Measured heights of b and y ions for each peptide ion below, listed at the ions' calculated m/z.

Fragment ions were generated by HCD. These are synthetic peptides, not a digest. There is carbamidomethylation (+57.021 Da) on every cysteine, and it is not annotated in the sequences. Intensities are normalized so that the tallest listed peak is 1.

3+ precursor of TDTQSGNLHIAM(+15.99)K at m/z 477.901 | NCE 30
  [147.11, 0.260] y1
  [217.08, 1.000] b2
  [294.15, 0.200] y2
  [308.17, 0.130] y5++
  [318.13, 0.090] b3
  [364.71, 0.060] y6++
  [365.19, 0.380] y3
  [421.73, 0.110] y7++
  [450.24, 0.280] y8++
  [478.27, 0.740] y4
  [493.76, 0.820] y9++
  [557.79, 0.140] y10++
  [569.78, 0.020] b11++
  [608.31, 0.330] y11++
  [615.33, 0.330] y5
  [665.82, 0.120] y12++
  [728.41, 0.270] y6
  [842.46, 0.060] y7
  [899.48, 0.140] y8
  [986.51, 0.500] y9

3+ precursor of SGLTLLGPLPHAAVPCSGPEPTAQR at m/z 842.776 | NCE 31
  [145.06, 0.030] b2
  [175.12, 0.070] y1
  [258.14, 0.180] b3
  [286.66, 0.020] y5++
  [303.18, 0.030] y2
  [359.19, 0.270] b4
  [374.21, 0.030] y3
  [399.71, 0.030] y7++
  [472.28, 0.190] b5
  [475.26, 0.020] y4
  [551.75, 0.030] y10++
  [572.32, 0.430] y5
  [579.34, 0.010] b12++
  [585.36, 0.060] b6
  [600.28, 0.260] y11++
  [642.38, 0.020] b7
  [649.81, 0.010] y12++
  [701.36, 0.020] y6
  [789.38, 0.040] y15++
  [798.41, 0.170] y7
  [837.90, 0.340] y16++
  [852.52, 0.010] b9
  [855.43, 0.150] y8
  [894.45, 0.010] y17++
  [942.46, 0.240] y9
  [942.97, 0.090] y18++
  [971.48, 0.300] y19++
  [1028.03, 0.210] y20++
  [1084.57, 0.080] y21++
  [1102.49, 0.080] y10
  [1135.09, 0.050] y22++
  [1157.67, 0.020] b12
  [1199.55, 1.000] y11
  [1228.70, 0.060] b13
  [1298.62, 0.120] y12
  [1327.77, 0.110] b14
  [1369.65, 0.170] y13
  [1440.69, 0.140] y14
  [1577.75, 0.040] y15
  [1674.80, 0.070] y16

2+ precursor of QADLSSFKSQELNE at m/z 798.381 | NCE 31
  [148.06, 0.140] y1
  [200.10, 1.000] b2
  [262.10, 0.830] y2
  [315.13, 0.670] b3
  [375.19, 0.160] y3
  [428.21, 0.190] b4
  [515.25, 0.090] b5
  [602.28, 0.210] b6
  [611.29, 0.050] b11++
  [724.85, 0.050] b13++
  [847.42, 0.250] y7
  [964.47, 0.050] b9
  [994.48, 0.150] y8
  [1081.52, 0.340] y9
  [1092.53, 0.060] b10
  [1168.55, 0.450] y10
  [1221.57, 0.100] b11
  [1281.63, 0.130] y11
  [1334.66, 0.090] b12

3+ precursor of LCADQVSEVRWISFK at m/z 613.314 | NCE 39
  [147.11, 0.740] y1
  [274.12, 0.370] b2
  [294.18, 0.380] y2
  [381.21, 0.380] y3
  [468.28, 0.080] y7++
  [494.30, 0.100] y4
  [532.80, 0.040] y8++
  [576.31, 0.160] y9++
  [625.85, 0.110] y10++
  [680.38, 0.050] y5
  [689.88, 0.080] y11++
  [729.36, 0.050] b12++
  [747.39, 0.140] y12++
  [782.91, 0.090] y13++
  [836.48, 0.140] y6
  [862.92, 0.070] y14++
  [935.55, 0.350] y7
  [1064.59, 0.140] y8
  [1151.62, 1.000] y9
  [1250.69, 0.400] y10
  [1344.64, 0.050] b11
  [1378.75, 0.090] y11
  [1493.77, 0.070] y12

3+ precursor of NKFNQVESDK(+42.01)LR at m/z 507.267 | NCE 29
  [175.12, 0.090] y1
  [243.15, 0.070] b2
  [252.63, 0.040] b4++
  [288.20, 0.100] y2
  [316.66, 0.190] b5++
  [330.69, 0.030] y5++
  [366.20, 0.020] b6++
  [390.21, 0.030] b3
  [458.31, 0.180] y3
  [504.26, 0.090] b4
  [573.34, 0.150] y4
  [632.32, 0.440] b5
  [660.37, 0.770] y5
  [703.38, 0.020] y11++
  [731.38, 0.090] b6
  [789.41, 1.000] y6
  [860.43, 0.010] b7
  [888.48, 0.120] y7

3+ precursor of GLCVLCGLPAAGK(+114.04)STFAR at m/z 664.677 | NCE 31
  [171.11, 0.080] b2
  [175.12, 0.040] y1
  [246.16, 0.020] y2
  [331.14, 0.680] b3
  [393.22, 0.030] y3
  [412.22, 0.040] y6++
  [430.21, 0.150] b4
  [440.74, 0.030] y7++
  [476.25, 0.060] y8++
  [494.27, 0.050] y4
  [511.77, 0.020] y9++
  [543.30, 0.080] b5
  [560.30, 1.000] y10++
  [581.30, 0.180] y5
  [616.84, 0.060] y11++
  [645.35, 0.050] y12++
  [703.33, 0.060] b6
  [725.37, 0.160] y13++
  [760.35, 0.030] b7
  [781.91, 0.120] y14++
  [823.44, 0.050] y6
  [831.44, 0.030] y15++
  [873.43, 0.020] b8
  [880.46, 0.240] y7
  [911.46, 0.030] y16++
  [951.50, 0.180] y8
  [1022.54, 0.100] y9
  [1119.59, 0.880] y10
  [1232.67, 0.020] y11
  [1289.70, 0.060] y12
  [1449.73, 0.020] y13

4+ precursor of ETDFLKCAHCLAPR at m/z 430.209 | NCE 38
  [136.59, 0.030] y2++
  [175.12, 0.470] y1
  [272.17, 0.690] y2
  [308.67, 0.030] y5++
  [343.21, 0.590] y3
  [371.52, 0.040] y9+++
  [377.19, 0.420] y6++
  [409.21, 0.050] y10+++
  [412.71, 0.090] y7++
  [456.29, 0.650] y4
  [458.24, 0.050] y11+++
  [483.22, 0.020] b8++
  [492.73, 0.510] y8++
  [496.58, 0.030] y12+++
  [551.75, 0.010] b9++
  [556.78, 0.590] y9++
  [613.32, 0.170] y10++
  [616.32, 1.000] y5
  [686.85, 0.020] y11++
  [753.38, 0.320] y6
  [824.42, 0.340] y7
  [984.45, 0.360] y8
  [1112.55, 0.040] y9

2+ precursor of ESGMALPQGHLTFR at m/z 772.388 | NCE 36
  [175.12, 0.090] y1
  [217.08, 0.020] b2
  [274.10, 0.110] b3
  [322.19, 0.010] y2
  [405.14, 0.020] b4
  [423.24, 0.050] y3
  [476.18, 0.060] b5
  [478.26, 0.090] y8++
  [536.32, 0.040] y4
  [673.38, 0.020] y5
  [730.40, 0.130] y6
  [858.46, 0.060] y7
  [955.51, 1.000] y8
  [1068.59, 0.100] y9
  [1139.63, 0.130] y10

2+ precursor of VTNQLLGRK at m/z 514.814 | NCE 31
  [147.11, 0.140] y1
  [201.12, 0.390] b2
  [303.21, 0.040] y2
  [315.17, 0.090] b3
  [357.73, 0.060] y6++
  [360.24, 0.460] y3
  [414.76, 0.600] y7++
  [443.22, 0.160] b4
  [465.28, 1.000] y8++
  [473.32, 0.660] y4
  [556.31, 0.090] b5
  [586.40, 0.790] y5
  [714.46, 0.480] y6
  [828.51, 0.910] y7
  [882.52, 0.040] b8
  [929.55, 0.250] y8

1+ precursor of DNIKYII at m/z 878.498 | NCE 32
  [230.08, 1.000] b2
  [245.19, 0.010] y2
  [343.16, 0.340] b3
  [471.26, 0.100] b4
  [536.34, 0.110] y4
  [634.32, 0.580] b5
  [747.40, 0.140] b6

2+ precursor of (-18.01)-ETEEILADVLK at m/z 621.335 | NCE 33
  [147.11, 0.260] y1
  [213.09, 0.100] b2
  [260.20, 0.270] y2
  [342.13, 0.290] b3
  [359.27, 0.100] y3
  [471.17, 0.660] b4
  [474.29, 0.190] y4
  [545.33, 0.580] y5
  [584.26, 0.170] b5
  [658.41, 1.000] y6
  [771.50, 0.350] y7
  [900.54, 0.130] y8

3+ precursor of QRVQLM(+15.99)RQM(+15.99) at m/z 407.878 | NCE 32
  [166.05, 0.395] y1
  [192.62, 0.058] b3++
  [256.65, 0.151] b4++
  [285.17, 0.477] b2
  [384.24, 0.942] b3
  [450.21, 0.593] y3
  [464.76, 0.128] b7++
  [512.29, 1.000] b4
  [528.79, 0.105] b8++
  [547.28, 0.070] y8++
  [597.25, 0.582] y4
  [625.38, 0.198] b5
  [710.33, 0.151] y5

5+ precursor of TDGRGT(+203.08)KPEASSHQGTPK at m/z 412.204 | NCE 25
  [147.11, 0.170] y1
  [217.08, 0.170] b2
  [244.17, 0.550] y2
  [265.65, 0.080] y5++
  [334.18, 0.110] y6++
  [345.21, 0.030] y3
  [380.19, 0.740] y11+++
  [402.23, 0.240] y4
  [421.21, 0.090] y8++
  [430.20, 0.040] b4
  [456.73, 0.240] y9++
  [460.23, 1.000] b7++
  [487.23, 0.030] b5
  [521.25, 0.070] y10++
  [530.29, 0.380] y5
  [569.78, 0.510] y11++
  [571.60, 0.040] b15+++
  [573.28, 0.070] b9++
  [667.35, 0.070] y6
  [754.38, 0.030] y7
  [841.42, 0.120] y8
  [912.45, 0.110] y9